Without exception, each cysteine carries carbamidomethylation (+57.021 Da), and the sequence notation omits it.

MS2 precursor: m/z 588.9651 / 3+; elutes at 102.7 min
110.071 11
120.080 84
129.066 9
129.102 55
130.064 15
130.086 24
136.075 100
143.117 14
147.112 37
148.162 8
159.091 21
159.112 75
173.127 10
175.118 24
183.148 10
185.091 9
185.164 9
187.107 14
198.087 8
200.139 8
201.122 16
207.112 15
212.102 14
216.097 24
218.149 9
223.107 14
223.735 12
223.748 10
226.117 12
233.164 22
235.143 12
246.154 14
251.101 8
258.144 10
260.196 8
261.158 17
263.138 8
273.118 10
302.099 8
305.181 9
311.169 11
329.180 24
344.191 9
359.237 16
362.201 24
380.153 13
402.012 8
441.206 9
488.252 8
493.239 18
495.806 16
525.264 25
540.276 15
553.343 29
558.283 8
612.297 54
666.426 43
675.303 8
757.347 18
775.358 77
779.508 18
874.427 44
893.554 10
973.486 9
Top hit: SVTNGVSFVVYSYGSAK, 99%
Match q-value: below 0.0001 | Neutral mass: 1763.873 Da | Order not shown by the fragments: S1-V2, T3-V6, S7-F8
Assigned peaks: immonium Y (136.075), immonium F (120.080), y7 (775.358), a2 (159.112), y1-H2O (129.102), y6 (612.297), y8 (874.427), y1 (147.112), y5 (525.264), y1-NH3 (130.086), y4 (362.201), TN internal (216.097), y7-H2O (757.347), y2-NH3 (201.122), b6-H2O (540.276), b2 (187.107), YS-CO internal (223.107), TNG internal (273.118), y4-H2O (344.191), y9 (973.486), y3 (305.181), y2 (218.149), b5-H2O (441.206), y5^2 (263.138), y2-H2O (200.139), YS internal (251.101), b6 (558.283), TN-H2O internal (198.087)

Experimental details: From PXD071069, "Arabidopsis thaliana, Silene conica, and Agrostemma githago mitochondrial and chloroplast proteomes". The study asks how loss of mitochondrial tRNA and ribosomal protein genes has reshaped the mitochondrial translation machinery, by comparing proteomes of purified mitochondria, purified chloroplasts and total leaf tissue across flowering plants with different mitochondrial gene content. Two biological replicates were taken per species and sample type. This subset holds the Arabidopsis thaliana purified chloroplast replicates. Recorded for this sample: organism: Arabidopsis thaliana; strain: Col-0; material: purified chloroplasts from rosette leaves; time: about 9 weeks after sowing; medium: potting mix, short day (10 h light); extract: PreOmics iST lysis, S-trap tryptic digest. Protease used: trypsin. Instrument: Q Exactive HF; fragmentation: HCD.